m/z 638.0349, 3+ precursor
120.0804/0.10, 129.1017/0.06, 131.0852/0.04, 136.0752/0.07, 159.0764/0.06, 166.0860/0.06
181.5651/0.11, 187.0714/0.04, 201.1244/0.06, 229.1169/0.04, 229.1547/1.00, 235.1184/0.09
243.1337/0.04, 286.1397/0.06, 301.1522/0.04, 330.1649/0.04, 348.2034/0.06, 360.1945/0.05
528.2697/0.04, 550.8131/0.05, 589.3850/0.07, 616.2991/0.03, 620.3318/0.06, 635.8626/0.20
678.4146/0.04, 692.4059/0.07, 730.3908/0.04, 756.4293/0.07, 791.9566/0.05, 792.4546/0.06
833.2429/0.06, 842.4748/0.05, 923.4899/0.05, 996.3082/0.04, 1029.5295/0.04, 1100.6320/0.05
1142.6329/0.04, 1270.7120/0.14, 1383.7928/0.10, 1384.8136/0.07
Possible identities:
#1 KLPHLPGLEDLGIQATPL (fairly high)
PTMs: none; Formula: C88H146N22O25; Error: -0.0 ppm; Share of listed intensity explained: 65%; Source protein: NADH dehydrogenase [ubiquinone] 1 alpha subcomplex subunit 9, mitochondrial (NDUFA9, Q16795); Order taken from the database: K1-L5, P6-D10, L11-G12, P17-L18
Annotation:
- y2, 229.1547
- b12 2+, 635.8626
- b12, 1270.7120
- b13, 1383.7928
- int PH, 235.1184
- b13 2+, 692.4059
- b14 2+, 756.4293
- b5, 589.3850
- int DL-CO, 201.1244
- int LPH, 348.2034
- b15 2+ 13C, 792.4546
- int DLG, 286.1397
- b15 2+, 791.9566
- b10 2+, 550.8131
- b16 2+, 842.4748
- int DL, 229.1169
- int LE, 243.1337
- int QAT, 301.1522

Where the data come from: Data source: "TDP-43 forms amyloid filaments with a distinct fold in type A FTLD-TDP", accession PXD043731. The sample derives from Homo sapiens. The protein sample was treated with chymotrypsin for digestion. MS/MS on Orbitrap Eclipse, fragmentation by HCD.